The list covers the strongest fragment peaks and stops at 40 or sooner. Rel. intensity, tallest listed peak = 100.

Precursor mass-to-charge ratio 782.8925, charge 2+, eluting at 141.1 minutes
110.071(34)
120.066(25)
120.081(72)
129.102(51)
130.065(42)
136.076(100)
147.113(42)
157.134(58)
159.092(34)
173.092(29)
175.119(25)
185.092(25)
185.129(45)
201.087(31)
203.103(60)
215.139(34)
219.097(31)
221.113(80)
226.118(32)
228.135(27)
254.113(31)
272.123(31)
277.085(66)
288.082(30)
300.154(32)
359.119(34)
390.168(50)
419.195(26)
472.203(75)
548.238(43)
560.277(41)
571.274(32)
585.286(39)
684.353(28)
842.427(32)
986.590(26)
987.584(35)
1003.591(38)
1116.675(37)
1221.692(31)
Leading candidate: LAN[Deamidated]GDIVSAIM[Oxidation]ELTT
Match probability: 98%
Molecular formula: C66H113N15O26S; Calculated monoisotopic mass: 1563.7702 Da; Explained intensity: 38%; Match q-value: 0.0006; Measured neutral mass: 1563.770 Da; Order not fixed by the main ion series: L1-A2, G4-D5, S8-A9, I10-L13
Peak labels: 120.066 is y1; 157.134 is a2; 185.129 is b2; 203.103 is y2-H2O; 221.113 is y2; 288.082 is internal N[Deamidated]GD; 300.154 is b3; 359.119 is internal AN[Deamidated]GD; 390.168 is internal IM[Oxidation]E; 419.195 is internal SAIM[Oxidation]; 472.203 is b5; 585.286 is b6; 684.353 is b7; 842.427 is b9

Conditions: The material is from Arabidopsis thaliana. The study asks which proteins are near the Arabidopsis FRIENDLY (FMT) protein during translation, using TurboID proximity labelling. Seedlings expressing Turbo-FMT or the Turbo-YFP control were labelled with biotin, with or without prior cycloheximide to block translation. Biotinylated proteins were purified and identified by LC-MS/MS. Conditions of this sample: material: seedlings; time: 8 days growth, 6 h biotin labelling; medium: liquid medium; extract: streptavidin-purified biotinylated proteins, on-bead trypsin digest. The enzyme used for digestion was trypsin. Measurements were performed with Q Exactive Plus as the instrument.